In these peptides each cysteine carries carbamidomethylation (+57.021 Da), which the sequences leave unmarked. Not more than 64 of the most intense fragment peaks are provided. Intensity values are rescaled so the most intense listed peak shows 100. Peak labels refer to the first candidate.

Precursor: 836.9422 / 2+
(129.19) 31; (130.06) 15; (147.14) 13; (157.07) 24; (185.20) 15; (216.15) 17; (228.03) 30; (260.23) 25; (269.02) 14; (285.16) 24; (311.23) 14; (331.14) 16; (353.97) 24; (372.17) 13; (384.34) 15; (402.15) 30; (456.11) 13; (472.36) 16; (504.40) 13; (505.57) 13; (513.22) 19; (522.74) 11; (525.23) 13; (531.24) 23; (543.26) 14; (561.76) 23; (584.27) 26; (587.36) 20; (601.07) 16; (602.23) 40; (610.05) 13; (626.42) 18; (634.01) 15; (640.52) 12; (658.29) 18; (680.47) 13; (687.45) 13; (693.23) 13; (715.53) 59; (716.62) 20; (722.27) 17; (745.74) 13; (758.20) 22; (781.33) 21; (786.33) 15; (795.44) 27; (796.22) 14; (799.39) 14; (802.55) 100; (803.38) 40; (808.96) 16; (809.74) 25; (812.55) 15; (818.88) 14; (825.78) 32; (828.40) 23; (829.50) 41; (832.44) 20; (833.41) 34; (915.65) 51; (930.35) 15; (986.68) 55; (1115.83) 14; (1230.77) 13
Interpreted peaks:
- a1, 129.19
- y1, 147.14
- b1, 157.07
- b2, 228.03
- y2, 260.23
- b3, 285.16
- b4, 372.17
- y4, 472.36
- y5, 587.36
- y6-H2O, 640.52
- y6, 658.29
- b7, 687.45
- y7, 715.53
- y7 13C, 716.62
- b8, 758.20
- y8, 802.55
- y8 13C, 803.38
- y9, 915.65
- y10, 986.68
- y11, 1115.83
- y12, 1230.77
Interpretation: (carb)-IAGSADEALSGADLVLK
Confidence: 0.85
Mods: carbamylation on the N-terminus
Calculated mass: 1671.8679 Da
Explained intensity: 43%
Taxon: Methylorubrum extorquens
Residues whose order the peaks leave open: L14-V15

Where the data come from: Organism(s): Methylorubrum extorquens PA1. Recorded for this sample: strain: PA1; material: bacterial cells; setting: in planta (Arabidopsis thaliana phyllosphere). Cleaved with trypsin. Instrument and fragmentation method: Orbitrap Fusion, HCD. Fragment masses are of low resolution, good to about 0.5 m/z.